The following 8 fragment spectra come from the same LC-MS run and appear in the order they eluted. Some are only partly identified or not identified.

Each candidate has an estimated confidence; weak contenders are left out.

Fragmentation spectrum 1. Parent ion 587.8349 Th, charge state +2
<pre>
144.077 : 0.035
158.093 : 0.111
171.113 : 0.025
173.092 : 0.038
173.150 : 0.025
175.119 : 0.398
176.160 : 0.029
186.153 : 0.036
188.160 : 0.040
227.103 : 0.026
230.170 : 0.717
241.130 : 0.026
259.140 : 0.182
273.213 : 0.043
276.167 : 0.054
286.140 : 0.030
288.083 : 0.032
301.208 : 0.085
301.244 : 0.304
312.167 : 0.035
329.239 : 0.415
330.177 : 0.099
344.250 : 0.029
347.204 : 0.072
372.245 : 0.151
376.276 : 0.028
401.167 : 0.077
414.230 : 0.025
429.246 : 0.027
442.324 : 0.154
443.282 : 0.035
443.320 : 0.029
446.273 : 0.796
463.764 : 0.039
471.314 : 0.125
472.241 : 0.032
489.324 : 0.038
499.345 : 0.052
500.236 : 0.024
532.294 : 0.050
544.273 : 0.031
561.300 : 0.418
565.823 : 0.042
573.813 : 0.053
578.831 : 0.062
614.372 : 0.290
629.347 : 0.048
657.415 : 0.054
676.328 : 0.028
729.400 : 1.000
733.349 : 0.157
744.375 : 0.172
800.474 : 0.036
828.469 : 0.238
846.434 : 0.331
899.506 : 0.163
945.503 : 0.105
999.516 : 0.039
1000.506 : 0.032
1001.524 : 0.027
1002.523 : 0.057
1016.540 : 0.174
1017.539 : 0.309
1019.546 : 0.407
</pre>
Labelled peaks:
158.093: y1-NH3
171.113: int. LG
173.092: int. AT
175.119: y1
230.170: intact tag
259.140: y2-NH3
276.167: y2
286.140: int. LGD
288.083: int. GDD
301.244: a1
329.239: b1
330.177: y3-NH3
347.204: y3
401.167: int. LGDD
429.246: y4-NH3
442.324: b2
446.273: y4
499.345: b3
544.273: y5-NH3
561.300: y5
578.831: precursor-H2O 2+
614.372: b4
676.328: y6
729.400: b5
733.349: y7
800.474: a6
828.469: b6
846.434: y8
899.506: b7
Candidate peptides:
1. (+229.16)-VLGDDVATR, probability 99%
Calculated monoisotopic mass: 1173.6556 Da
Precursor error: -0.3 ppm
Share of listed intensity explained: 72%
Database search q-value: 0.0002

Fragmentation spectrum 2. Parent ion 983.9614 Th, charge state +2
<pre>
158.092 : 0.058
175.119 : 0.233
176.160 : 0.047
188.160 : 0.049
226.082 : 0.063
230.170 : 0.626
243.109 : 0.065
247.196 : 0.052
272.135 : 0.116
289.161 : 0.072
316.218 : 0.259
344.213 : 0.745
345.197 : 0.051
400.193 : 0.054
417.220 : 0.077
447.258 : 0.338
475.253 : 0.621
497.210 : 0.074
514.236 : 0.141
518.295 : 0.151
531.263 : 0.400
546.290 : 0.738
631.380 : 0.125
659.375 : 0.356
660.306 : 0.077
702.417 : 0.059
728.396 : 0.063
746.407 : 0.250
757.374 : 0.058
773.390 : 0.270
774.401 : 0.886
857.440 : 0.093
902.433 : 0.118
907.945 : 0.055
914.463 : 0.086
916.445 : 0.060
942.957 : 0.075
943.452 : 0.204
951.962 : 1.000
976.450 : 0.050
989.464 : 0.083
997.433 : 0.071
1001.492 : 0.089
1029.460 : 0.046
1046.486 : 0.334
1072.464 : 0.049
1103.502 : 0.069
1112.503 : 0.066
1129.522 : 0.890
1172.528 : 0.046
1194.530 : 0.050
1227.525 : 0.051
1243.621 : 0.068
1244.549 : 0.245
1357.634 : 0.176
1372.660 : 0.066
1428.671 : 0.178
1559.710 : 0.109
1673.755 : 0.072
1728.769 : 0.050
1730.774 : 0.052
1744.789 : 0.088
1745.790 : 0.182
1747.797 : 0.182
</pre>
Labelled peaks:
158.092: y1-NH3
175.119: y1
230.170: intact tag
243.109: int. NQ
272.135: y2-NH3
289.161: y2
316.218: a1
344.213: b1
400.193: y3-NH3
417.220: y3
447.258: a2
475.253: b2
514.236: y4-NH3
518.295: a3
531.263: y4
546.290: b3
631.380: a4
659.375: b4
660.306: y5
746.407: a5
757.374: b5-NH3
773.390: y6
774.401: b5
857.440: b6-CH4SO
902.433: y7
914.463: b7-CH4SO
951.962: precursor-CH4SO 2+
989.464: y8
1001.492: b8-CH4SO
1029.460: y9-NH3
1046.486: y9
1129.522: y10-CH4SO
1194.530: b9
1243.621: b10-CH4SO
1244.549: y11-CH4SO
1357.634: y12-CH4SO
1372.660: b11-CH4SO
1428.671: y13-CH4SO
1559.710: y14-CH4SO
Candidate peptides:
1. (+229.16)-NMALDM(+15.99)GSELENQNR, probability 99%
Calculated monoisotopic mass: 1965.9087 Da
Precursor error: -0.2 ppm
Share of listed intensity explained: 85%
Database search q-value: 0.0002

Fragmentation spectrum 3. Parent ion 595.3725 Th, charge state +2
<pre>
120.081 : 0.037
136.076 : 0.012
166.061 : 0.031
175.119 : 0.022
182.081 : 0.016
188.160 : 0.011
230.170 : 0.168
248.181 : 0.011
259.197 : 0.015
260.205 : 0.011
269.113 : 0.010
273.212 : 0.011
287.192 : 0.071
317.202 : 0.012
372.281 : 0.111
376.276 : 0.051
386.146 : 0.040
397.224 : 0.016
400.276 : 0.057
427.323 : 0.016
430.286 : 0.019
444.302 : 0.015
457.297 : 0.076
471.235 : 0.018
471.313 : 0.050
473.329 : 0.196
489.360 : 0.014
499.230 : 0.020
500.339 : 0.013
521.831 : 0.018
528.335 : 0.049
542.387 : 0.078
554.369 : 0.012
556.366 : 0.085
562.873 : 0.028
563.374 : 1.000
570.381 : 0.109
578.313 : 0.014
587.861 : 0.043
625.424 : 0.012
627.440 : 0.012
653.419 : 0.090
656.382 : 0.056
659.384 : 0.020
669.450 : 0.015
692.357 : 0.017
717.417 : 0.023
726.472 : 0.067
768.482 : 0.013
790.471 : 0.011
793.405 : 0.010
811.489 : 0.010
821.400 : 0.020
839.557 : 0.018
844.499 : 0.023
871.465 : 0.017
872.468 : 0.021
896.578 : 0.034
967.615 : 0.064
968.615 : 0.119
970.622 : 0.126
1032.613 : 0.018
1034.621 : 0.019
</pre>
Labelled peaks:
230.170: intact tag
259.197: a1
287.192: b1
372.281: a2
376.276: y1
400.276: b2
457.297: b3
473.329: y2
542.387: a4
556.366: y3-CH4SO
563.374: precursor-CH4SO 2+
570.381: b4
653.419: b5-CH4SO
669.450: y4-CH4SO
717.417: b5
726.472: y5-CH4SO
790.471: y5
839.557: y6-CH4SO
Candidate peptides:
1. (+229.16)-GIGLM(+15.99)PK(+229.16), probability 98%
Calculated monoisotopic mass: 1188.7306 Da
Precursor error: -0.1 ppm
Share of listed intensity explained: 65%
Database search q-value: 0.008

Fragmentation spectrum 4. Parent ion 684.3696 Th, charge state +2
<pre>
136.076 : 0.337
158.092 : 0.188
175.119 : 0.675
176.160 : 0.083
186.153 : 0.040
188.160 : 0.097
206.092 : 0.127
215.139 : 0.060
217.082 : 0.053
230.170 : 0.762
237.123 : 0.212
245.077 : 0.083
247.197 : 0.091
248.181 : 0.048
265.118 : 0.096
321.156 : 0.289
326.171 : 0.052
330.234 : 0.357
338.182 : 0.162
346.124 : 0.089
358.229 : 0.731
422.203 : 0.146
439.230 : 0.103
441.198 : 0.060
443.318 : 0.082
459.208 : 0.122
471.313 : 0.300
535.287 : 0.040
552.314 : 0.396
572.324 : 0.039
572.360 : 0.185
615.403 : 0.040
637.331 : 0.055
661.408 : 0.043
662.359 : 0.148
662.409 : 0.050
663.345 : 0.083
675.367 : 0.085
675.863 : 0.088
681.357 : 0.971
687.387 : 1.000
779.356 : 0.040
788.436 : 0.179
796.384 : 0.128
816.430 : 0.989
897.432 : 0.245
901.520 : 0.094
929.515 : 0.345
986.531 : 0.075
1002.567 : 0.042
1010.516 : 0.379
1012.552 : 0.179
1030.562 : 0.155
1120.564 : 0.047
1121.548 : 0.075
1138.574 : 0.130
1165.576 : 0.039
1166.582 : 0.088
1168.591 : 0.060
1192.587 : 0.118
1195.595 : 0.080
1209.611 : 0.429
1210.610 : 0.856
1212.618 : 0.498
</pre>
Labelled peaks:
136.076: imm Y
158.092: y1-NH3
175.119: y1
215.139: int. LT
217.082: int. TD
230.170: intact tag
237.123: int. TY-CO
245.077: int. DE
265.118: int. TY
321.156: y2-NH3
330.234: a1
338.182: y2
346.124: int. TDE
358.229: b1
422.203: y3-NH3
439.230: y3
443.318: a2
459.208: int. LTDE
471.313: b2
535.287: y4-NH3
552.314: y4
572.360: b3
663.345: y5-H2O
675.367: precursor-H2O 2+
675.863: precursor-NH3 2+
681.357: y5
687.387: b4
779.356: y6-NH3
788.436: a5
796.384: y6
816.430: b5
897.432: y7
901.520: a6
929.515: b6
1002.567: a7
1010.516: y8
1012.552: b7-H2O
1030.562: b7
Candidate peptides:
1. (+229.16)-QLTDELTYR, probability 99%
Calculated monoisotopic mass: 1366.7295 Da
Precursor error: -3.6 ppm
Share of listed intensity explained: 75%
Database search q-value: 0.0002

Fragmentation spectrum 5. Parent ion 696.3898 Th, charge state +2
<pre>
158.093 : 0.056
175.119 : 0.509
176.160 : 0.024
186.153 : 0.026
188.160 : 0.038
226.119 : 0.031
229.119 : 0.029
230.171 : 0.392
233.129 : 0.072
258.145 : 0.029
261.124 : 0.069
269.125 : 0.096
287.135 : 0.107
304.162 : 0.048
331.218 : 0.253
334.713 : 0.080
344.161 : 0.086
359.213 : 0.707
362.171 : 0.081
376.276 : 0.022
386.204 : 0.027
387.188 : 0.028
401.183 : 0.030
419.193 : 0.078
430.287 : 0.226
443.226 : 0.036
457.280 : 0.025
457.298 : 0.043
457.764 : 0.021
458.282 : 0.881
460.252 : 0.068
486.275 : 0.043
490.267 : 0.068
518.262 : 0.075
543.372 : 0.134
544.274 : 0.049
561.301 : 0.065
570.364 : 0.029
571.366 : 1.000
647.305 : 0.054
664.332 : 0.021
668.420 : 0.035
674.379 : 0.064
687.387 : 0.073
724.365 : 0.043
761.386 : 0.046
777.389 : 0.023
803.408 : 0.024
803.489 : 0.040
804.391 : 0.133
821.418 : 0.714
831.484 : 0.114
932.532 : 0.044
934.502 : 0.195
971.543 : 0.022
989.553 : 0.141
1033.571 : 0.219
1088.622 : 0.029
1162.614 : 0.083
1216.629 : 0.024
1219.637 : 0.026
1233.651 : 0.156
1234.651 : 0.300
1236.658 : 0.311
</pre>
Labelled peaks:
158.093: y1-NH3
175.119: y1
229.119: int. VE
230.171: intact tag
233.129: int. PY-CO
258.145: int. TGV
261.124: int. PY
287.135: y2-NH3
304.162: y2
331.218: a1
344.161: int. PYT-H2O
359.213: b1
362.171: int. PYT
386.204: y3-NH3
387.188: int. TGVE
419.193: int. PYTG
430.287: a2
443.226: y4-NH3
458.282: b2
460.252: y4
518.262: int. PYTGV
543.372: a3
544.274: y5-NH3
561.301: y5
571.366: b3
647.305: int. PYTGVE
668.420: b4
687.387: precursor-H2O 2+
724.365: y6
803.408: y7-H2O
803.489: a5
804.391: y7-NH3
821.418: y7
831.484: b5
932.532: b6
934.502: y8
971.543: b7-H2O
989.553: b7
1033.571: y9
1088.622: b8
Candidate peptides:
1. (+229.16)-EVIPYTGVER, probability 99%
Calculated monoisotopic mass: 1390.7659 Da
Precursor error: -0.6 ppm
Share of listed intensity explained: 81%
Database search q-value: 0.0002

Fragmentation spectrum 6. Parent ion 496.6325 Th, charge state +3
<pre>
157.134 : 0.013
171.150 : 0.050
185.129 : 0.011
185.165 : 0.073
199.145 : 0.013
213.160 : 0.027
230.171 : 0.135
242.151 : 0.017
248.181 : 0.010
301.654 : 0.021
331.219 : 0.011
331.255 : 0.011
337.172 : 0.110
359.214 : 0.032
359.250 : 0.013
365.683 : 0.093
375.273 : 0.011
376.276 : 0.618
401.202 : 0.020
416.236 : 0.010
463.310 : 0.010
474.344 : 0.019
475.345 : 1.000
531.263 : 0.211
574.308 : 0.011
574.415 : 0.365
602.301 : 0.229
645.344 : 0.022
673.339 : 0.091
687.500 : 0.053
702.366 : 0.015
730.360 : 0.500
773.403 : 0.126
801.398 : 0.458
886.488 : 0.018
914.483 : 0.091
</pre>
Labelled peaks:
157.134: int. AL-CO
171.150: int. VV-CO
185.129: int. AL
185.165: int. LV-CO
199.145: int. VV
213.160: int. LV
230.171: intact tag
242.151: int. GAL
331.219: a1
359.214: b1
359.250: y1-NH3
376.276: y1
416.236: b2
475.345: y2
531.263: b3
574.308: a4
574.415: y3
602.301: b4
645.344: a5
673.339: b5
687.500: y4
702.366: a6
730.360: b6
773.403: a7
801.398: b7
886.488: a8
914.483: b8
Candidate peptides:
1. (+229.16)-EGDAAGALVVK(+229.16), probability 99%
Calculated monoisotopic mass: 1486.8761 Da
Precursor error: -0.3 ppm
Share of listed intensity explained: 93%
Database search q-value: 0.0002

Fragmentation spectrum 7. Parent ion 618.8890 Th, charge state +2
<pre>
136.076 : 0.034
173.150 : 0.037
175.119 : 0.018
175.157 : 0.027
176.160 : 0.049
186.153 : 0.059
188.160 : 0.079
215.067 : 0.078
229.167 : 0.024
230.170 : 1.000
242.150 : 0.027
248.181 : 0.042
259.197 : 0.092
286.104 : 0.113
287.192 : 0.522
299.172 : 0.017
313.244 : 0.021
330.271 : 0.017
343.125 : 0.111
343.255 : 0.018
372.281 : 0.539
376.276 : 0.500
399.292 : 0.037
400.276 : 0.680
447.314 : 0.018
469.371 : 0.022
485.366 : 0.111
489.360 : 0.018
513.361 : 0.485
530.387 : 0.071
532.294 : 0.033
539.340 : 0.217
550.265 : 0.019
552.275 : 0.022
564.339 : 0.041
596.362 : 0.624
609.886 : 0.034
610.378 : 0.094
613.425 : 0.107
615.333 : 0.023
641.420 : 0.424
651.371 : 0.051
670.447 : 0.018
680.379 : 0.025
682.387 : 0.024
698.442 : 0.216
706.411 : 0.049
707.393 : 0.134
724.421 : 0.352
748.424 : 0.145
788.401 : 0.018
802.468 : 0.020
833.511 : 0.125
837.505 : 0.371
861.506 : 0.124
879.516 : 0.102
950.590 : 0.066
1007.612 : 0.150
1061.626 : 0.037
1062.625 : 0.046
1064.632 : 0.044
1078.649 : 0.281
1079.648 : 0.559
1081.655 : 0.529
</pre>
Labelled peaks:
136.076: imm Y
230.170: intact tag
242.150: int. LQ
259.197: a1
287.192: b1
299.172: int. LQG
372.281: a2
376.276: y1
400.276: b2
485.366: a3
513.361: b3
539.340: y2
596.362: y3
609.886: precursor-H2O 2+
610.378: precursor-NH3 2+
613.425: a4
641.420: b4
670.447: a5
698.442: b5
706.411: y4-H2O
707.393: y4-NH3
724.421: y4
833.511: a6
837.505: y5
861.506: b6
950.590: y6
Candidate peptides:
1. (+229.16)-GILQGYK(+229.16), probability 35%
2. (+229.16)-GLLQGYK(+229.16), probability 30%
3. (+229.16)-GIIQGYK(+229.16), probability 30%

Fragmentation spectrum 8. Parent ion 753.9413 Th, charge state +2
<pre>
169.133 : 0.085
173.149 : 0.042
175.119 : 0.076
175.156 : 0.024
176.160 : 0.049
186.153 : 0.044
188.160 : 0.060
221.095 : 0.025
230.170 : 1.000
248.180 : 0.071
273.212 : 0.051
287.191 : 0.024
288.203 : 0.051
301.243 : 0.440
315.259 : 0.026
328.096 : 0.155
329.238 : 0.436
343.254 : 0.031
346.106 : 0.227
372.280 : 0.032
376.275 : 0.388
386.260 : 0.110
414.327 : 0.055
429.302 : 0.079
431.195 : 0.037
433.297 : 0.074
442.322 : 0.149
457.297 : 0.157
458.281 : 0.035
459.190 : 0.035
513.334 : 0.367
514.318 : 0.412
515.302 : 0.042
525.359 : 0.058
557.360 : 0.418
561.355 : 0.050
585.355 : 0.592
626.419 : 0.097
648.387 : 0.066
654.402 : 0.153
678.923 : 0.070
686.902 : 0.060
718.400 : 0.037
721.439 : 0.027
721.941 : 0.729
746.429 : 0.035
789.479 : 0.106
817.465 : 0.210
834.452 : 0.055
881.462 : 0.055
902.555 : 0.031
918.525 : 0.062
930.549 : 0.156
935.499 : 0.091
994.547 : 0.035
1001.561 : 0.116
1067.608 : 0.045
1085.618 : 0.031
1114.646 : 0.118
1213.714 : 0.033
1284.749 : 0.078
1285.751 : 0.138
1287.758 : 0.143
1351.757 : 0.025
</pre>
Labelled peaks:
230.170: intact tag
301.243: a1
329.238: b1
376.275: y1
414.327: a2
442.322: b2
513.334: y2
525.359: b3-CH4SO
626.419: y3
654.402: b4-CH4SO
718.400: b4
721.941: precursor-CH4SO 2+
789.479: y4
817.465: b5-CH4SO
881.462: b5
918.525: y5
930.549: b6-CH4SO
994.547: b6
1001.561: y6-CH4SO
1067.608: b7-CH4SO
1114.646: y7-CH4SO
Candidate peptides:
1. (+229.16)-VLM(+15.99)EYIHK(+229.16), probability 99%
Calculated monoisotopic mass: 1505.8682 Da
Precursor error: -0.1 ppm
Share of listed intensity explained: 55%
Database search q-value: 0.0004

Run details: The biological source of the sample is Drosophila melanogaster. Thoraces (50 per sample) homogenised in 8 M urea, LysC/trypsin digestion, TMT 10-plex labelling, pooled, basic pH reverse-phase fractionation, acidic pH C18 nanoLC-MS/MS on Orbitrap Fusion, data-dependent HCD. Sample details: run type: fraction series; strain: w1118; material: thorax (skeletal muscle), male; mixed conditions: age 1 week and 8 weeks; fraction: 11. Digestion enzyme: trypsin. MS/MS on Orbitrap Fusion, fragmentation by HCD.